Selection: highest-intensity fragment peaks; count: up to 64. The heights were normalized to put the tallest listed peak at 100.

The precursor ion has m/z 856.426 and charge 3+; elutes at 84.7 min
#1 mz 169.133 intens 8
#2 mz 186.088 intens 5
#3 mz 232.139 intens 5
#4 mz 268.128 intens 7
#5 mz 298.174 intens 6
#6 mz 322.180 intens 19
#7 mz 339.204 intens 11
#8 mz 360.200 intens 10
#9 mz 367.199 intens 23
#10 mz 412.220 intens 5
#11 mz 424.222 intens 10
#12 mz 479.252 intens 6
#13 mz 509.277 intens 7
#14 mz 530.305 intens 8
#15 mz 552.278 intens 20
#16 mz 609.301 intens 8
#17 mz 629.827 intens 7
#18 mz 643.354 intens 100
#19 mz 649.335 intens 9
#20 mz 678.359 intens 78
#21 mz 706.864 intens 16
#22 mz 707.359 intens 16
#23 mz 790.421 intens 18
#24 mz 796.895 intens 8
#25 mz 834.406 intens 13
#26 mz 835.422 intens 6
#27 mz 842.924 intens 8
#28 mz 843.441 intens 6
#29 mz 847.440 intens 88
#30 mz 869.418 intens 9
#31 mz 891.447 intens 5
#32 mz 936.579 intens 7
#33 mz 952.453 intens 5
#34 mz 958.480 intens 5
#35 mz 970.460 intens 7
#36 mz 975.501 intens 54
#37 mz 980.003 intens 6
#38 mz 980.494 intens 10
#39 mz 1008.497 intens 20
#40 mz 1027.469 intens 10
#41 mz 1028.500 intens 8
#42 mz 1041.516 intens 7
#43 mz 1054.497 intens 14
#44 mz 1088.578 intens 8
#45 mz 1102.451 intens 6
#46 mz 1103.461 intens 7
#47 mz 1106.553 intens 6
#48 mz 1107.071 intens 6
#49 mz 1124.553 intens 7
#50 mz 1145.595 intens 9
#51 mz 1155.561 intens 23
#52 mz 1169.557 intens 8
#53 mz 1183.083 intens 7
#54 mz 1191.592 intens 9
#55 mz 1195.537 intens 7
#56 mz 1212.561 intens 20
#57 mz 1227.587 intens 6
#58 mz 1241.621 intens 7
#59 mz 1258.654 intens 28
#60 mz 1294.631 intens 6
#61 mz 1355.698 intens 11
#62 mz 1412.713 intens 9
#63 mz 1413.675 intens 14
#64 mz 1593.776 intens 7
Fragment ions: b2+ = 186.088, y2+ = 232.139, internal-P(ox)GP = 268.128, y6++ = 322.180, y3+ = 360.200, internal-P(ox)GPV = 367.199, internal-P(ox)GLQ = 412.220, y8++ = 424.222, y5+ = 530.305, b6+ = 552.278, b7+ = 609.301, y12++ = 629.827, y6+ = 643.354, y13++ = 678.359, y14++ = 706.864, y7+ = 790.421, b9+ = 834.406, y8+ = 847.440, b10+ = 891.447, y9-NH3+ = 958.480, y9+ = 975.501, y19++ = 980.003, y20++ = 1008.497, b11+ = 1054.497, y10+ = 1088.578, y22++ = 1106.553, y11+ = 1145.595, b12+ = 1155.561, y24-NH3++ = 1183.083, y24++ = 1191.592, b13-NH3+ = 1195.537, b13+ = 1212.561, y12-NH3+ = 1241.621, y12+ = 1258.654, y13+ = 1355.698, y14+ = 1412.713
Candidate: GQP(ox)GPVGPQGYTGPP(ox)GLQGFP(ox)GLQGR (prob. 0.70)

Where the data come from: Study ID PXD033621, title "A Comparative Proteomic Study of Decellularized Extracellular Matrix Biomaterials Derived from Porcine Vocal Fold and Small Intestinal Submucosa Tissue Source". The sample was taken from Sus scrofa. Sample details: material: vocal fold; treatment: native (not decellularized). Cleaved with trypsin. These spectra were measured on Orbitrap Fusion.